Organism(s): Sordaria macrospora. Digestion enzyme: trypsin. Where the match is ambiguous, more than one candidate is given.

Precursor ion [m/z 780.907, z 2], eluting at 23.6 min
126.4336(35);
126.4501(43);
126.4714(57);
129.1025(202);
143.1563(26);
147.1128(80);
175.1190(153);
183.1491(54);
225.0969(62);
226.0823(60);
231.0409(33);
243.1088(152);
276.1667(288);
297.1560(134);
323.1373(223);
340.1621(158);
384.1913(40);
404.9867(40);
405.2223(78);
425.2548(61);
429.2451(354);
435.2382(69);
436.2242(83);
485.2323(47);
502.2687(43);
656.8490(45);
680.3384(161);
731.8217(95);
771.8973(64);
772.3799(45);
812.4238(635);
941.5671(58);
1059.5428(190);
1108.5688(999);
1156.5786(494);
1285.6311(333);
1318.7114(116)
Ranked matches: {"FTRPAC[Carbamidomethyl]VVQPETR": 0.90}
Modified residues: carbamidomethylation on C6
Intensity explained: 31%
Cleavages seen: 7 of 12
What each peak is:
* 175.1190 = y1
* 276.1667 = y2
* 405.2223 = b3
* 485.2323 = y4-NH3
* 502.2687 = b4
* 656.8490 = y11++
* 771.8973 = p-H2O++
* 772.3799 = p-NH3++
* 1059.5428 = b9
* 1156.5786 = b10
* 1285.6311 = b11